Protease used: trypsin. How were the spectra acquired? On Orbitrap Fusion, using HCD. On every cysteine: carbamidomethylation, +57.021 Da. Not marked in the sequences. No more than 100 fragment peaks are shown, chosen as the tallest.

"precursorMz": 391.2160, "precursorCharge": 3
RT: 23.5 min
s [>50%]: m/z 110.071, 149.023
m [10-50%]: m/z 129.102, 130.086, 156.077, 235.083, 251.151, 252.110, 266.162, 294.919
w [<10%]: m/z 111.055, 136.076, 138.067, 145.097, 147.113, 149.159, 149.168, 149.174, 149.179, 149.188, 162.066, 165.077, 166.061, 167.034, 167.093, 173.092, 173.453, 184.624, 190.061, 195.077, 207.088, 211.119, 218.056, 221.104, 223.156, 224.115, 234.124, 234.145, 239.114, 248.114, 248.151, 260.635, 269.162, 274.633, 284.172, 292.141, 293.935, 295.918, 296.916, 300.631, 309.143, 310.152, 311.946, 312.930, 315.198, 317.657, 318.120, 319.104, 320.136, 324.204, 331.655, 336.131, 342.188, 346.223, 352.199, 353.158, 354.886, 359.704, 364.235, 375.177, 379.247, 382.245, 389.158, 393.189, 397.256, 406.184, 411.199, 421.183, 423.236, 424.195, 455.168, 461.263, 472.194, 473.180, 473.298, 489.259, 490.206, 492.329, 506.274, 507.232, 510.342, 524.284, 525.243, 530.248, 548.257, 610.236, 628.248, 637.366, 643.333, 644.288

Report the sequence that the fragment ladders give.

Precursor: m/z 391.2160; charge: 3+; neutral mass: 1170.626 Da.

y series (read from the C-terminus; start 19.018, water plus a proton):
y1 147.113: +128.095 = K
y2 284.172: +137.059 = H
y3 397.256: +113.084 = L/I
y4 510.342: +113.086 = L/I
Going from the last y ion to the whole peptide (MH+): 661.29 = an unresolved gap

Start at 1.007 (a proton) and follow the b series from the N-terminus:
b2 252.110: +251.103 = a gap, perhaps H + N
b3 353.158: +101.048 = T
b4 424.195: +71.037 = A
b5 525.243: +101.048 = T

Joining the ladders at b 525.243 and y 510.342: 137.06 = H

What the steps support is <gap 251.103>TATHLLHK; they leave the rest open. Leu and Ile weigh the same, so both are written L.

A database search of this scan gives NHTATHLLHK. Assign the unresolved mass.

NH accounts for the 251.103 gap (calc. 251.102).
Total: 1170.626 Da calculated, 1170.626 Da from the precursor.

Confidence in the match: 99%
Annotation: 110.07 [imm. H], 129.10 [y(1)-H2O+], 130.09 [y(1)-NH3+], 147.11 [y(1)+], 224.12 [a(2)+], 235.08 [b(2)-NH3+], 252.11 [b(2)+], 266.16 [y(2)-H2O+], 284.17 [y(2)+], 292.14 [int HTA-H2O], 310.15 [int HTA], 324.20 [y(5)++], 331.66 [b(6)++], 336.13 [b(3)-NH3+], 352.20 [int THL], 353.16 [b(3)+], 364.24 [int HLL], 379.25 [y(3)-H2O+], 397.26 [y(3)+], 406.18 [b(4)-H2O+], 411.20 [int HTAT], 423.24 [int ATHL], 424.20 [b(4)+], 492.33 [y(4)-H2O+], 507.23 [b(5)-H2O+], 510.34 [y(4)+], 525.24 [b(5)+], 644.29 [b(6)-H2O+]